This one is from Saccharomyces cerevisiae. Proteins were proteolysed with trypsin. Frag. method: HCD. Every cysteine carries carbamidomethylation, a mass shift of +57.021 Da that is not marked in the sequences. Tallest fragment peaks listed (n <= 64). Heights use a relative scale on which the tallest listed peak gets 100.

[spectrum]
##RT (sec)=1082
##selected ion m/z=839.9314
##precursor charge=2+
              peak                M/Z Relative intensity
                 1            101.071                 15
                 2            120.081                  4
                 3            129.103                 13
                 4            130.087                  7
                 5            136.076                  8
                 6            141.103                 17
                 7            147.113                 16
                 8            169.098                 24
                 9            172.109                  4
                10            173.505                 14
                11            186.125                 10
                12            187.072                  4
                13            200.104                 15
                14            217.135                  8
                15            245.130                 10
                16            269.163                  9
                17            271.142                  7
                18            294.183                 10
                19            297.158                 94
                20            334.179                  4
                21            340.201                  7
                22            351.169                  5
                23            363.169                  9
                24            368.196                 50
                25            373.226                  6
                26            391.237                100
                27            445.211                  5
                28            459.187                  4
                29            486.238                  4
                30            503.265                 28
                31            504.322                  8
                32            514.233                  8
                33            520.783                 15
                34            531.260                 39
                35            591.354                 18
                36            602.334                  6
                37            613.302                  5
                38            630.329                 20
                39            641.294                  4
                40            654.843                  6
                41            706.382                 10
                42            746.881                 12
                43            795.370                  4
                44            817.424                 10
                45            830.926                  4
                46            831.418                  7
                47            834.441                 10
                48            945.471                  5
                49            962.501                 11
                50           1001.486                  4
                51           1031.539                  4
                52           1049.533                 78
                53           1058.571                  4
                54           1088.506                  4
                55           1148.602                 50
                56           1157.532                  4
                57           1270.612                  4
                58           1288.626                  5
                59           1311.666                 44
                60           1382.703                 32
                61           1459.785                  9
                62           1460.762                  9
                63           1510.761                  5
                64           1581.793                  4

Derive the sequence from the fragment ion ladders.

The precursor, m/z 839.9314 with charge state 2+, has neutral mass 1677.848 Da.

y series (read from the C-terminus; start 19.018, water plus a proton):
y1 147.113: +128.095 = K
y2 294.183: +147.070 = F
y3 391.237: +97.054 = P
y4 504.322: +113.085 = L/I
y5 591.354: +87.032 = S
y6 706.382: +115.028 = D
y7 834.441: +128.059 = Q
y8 962.501: +128.060 = Q
y9 1049.533: +87.032 = S
y10 1148.602: +99.069 = V
y11 1311.666: +163.064 = Y
y12 1382.703: +71.037 = A
y13 1510.761: +128.058 = Q
y14 1581.793: +71.032 = A
Between the last y ion and the whole peptide (MH+): 97.06 = P

b series from the N-terminal end, starting value H+ (1.007):
b2 169.098: +168.091 = a gap (could be A + P, in either order)
b3 297.158: +128.060 = Q
b4 368.196: +71.038 = A
b5 531.260: +163.064 = Y
b6 630.329: +99.069 = V
b? 1088.506: +458.177 = a gap, left open
b? 1288.626: +200.120 = a gap (could be L/I + S, or T + V, in either order)
Subtracting water and the last b ion from MH+: 372.22 = a gap, left open

The peptide comes out as PAQAYVSQQDSLPFK, calculated mass 1677.836 Da. Telling L from I takes more than these masses.

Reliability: 99%
Labelled peaks: 101.071 immonium Q, 120.081 immonium F, 129.103 y1-H2O, 130.087 y1-NH3, 136.076 immonium Y, 141.103 a2, 147.113 y1, 169.098 b2, 172.109 int. AQ-CO, 200.104 int. AQ, 217.135 int. PF-CO, 245.130 int. PF, 269.163 a3, 271.142 int. AQA, 294.183 y2, 297.158 b3, 334.179 int. AYV, 340.201 a4, 351.169 b4-NH3, 363.169 int. QAY, 368.196 b4, 373.226 y3-H2O, 391.237 y3, 459.187 int. SQQD, 503.265 a5, 504.322 y4, 514.233 b5-NH3, 531.260 b5, 591.354 y5, 602.334 a6, 613.302 b6-NH3, 630.329 b6, 706.382 y6, 746.881 y13-H2O^2, 830.926 precursor-H2O^2, 831.418 precursor-NH3^2, 834.441 y7, 945.471 y8-NH3, 962.501 y8, 1049.533 y9, 1088.506 b10, 1148.602 y10, 1157.532 b11-H2O, 1270.612 b12-H2O, 1288.626 b12, 1311.666 y11, 1382.703 y12, 1510.761 y13, 1581.793 y14